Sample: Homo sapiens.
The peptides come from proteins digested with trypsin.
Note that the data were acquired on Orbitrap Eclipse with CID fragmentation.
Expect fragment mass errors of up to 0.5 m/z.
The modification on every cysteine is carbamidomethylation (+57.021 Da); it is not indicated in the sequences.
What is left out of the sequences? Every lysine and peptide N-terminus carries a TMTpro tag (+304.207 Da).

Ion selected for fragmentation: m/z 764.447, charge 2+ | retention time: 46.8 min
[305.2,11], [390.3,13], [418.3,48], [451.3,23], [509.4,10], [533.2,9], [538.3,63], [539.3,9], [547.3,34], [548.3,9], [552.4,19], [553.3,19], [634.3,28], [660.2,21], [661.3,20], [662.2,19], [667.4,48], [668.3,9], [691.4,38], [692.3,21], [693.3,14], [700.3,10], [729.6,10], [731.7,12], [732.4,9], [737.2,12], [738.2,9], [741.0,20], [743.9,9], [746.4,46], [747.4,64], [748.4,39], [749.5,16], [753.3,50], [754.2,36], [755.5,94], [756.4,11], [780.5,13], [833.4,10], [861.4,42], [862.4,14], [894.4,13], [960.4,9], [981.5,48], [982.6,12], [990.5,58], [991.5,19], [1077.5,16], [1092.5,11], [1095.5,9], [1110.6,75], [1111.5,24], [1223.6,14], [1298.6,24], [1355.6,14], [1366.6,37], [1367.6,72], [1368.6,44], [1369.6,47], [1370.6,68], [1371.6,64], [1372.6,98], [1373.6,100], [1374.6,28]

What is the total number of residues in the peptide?
8 residues long.

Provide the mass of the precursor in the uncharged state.
Taking the proton mass 1.00728 off the m/z and then multiplying by 2 gives 1526.879 Da.

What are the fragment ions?
451.3 = y1 +K, 538.3 = y2 +S, 667.4 = y3 +E, 780.5 = y4 +L, 894.4 = y5 +N, 981.5 = y6 +S, 1110.6 = y7 +E, 418.3 = b1 +I, 547.3 = b2 +E, 634.3 = b3 +S, 861.4 = b5 +NL, 990.5 = b6 +E, 1077.5 = b7 +S, 390.3 = a1, 833.4 = a5, 755.5 = precursor-18^2+, 539.3 = y2 13C, 548.3 = b2 13C, 668.3 = y3 13C, 862.4 = b5 13C, 982.6 = y6 13C, 991.5 = b6 13C, 1111.5 = y7 13C

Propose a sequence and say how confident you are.
IESNLESK
Conf.: 99%